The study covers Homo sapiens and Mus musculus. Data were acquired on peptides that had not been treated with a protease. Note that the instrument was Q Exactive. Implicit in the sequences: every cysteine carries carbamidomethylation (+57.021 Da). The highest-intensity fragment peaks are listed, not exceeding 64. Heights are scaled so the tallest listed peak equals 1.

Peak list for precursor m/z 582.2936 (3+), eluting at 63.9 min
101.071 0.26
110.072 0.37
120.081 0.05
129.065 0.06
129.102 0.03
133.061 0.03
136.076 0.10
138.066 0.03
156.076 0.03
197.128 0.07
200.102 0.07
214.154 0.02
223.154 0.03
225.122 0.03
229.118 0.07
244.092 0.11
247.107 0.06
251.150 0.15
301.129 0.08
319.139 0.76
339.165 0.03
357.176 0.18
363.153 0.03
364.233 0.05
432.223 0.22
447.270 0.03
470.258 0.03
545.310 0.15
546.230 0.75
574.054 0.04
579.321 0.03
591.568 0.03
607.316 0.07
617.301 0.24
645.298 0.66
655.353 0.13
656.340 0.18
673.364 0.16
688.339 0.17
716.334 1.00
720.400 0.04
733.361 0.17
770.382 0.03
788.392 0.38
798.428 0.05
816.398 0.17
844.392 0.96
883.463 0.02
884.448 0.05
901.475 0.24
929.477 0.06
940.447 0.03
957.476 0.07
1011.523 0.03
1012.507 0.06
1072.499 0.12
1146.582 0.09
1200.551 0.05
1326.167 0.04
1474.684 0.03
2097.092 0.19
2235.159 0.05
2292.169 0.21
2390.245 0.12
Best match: (pyro)-QYDRVAQLDQLLHY 0.99
Calculated mass: 1743.8580 Da
Precursor mass error: +0.5 ppm
Intensity explained: 83%
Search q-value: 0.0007
Protein match: Secretogranin-1 (CHGB, P05060)
Residues: 600-613
Observed mass: 1743.859 Da
Order not fixed by the main ion series: Q1-R4, H13-Y14
Marked peaks:
716.334  b6
844.392  b7
319.139  y2
546.230  b4
645.298  b5
788.392  y6
110.072  immonium H
101.071  immonium Q
901.475  y7
617.301  a5
432.223  y3
357.176  internal QLD
656.340  y5-NH3
688.339  a6
816.398  a7
673.364  y5
251.150  internal LH
545.310  y4
1072.499  b9
244.092  internal DQ
136.076  immonium Y
301.129  y2-H2O
229.118  internal LD
957.476  b8
200.102  internal AQ
1012.507  y8-NH3
929.477  a8
247.107  a2
364.233  internal LLH
884.448  y7-NH3
1200.551  b10
223.154  internal LH-CO
470.258  internal LDQL
1011.523  y8-H2O
940.447  b8-NH3
770.382  y6-H2O
883.463  y7-H2O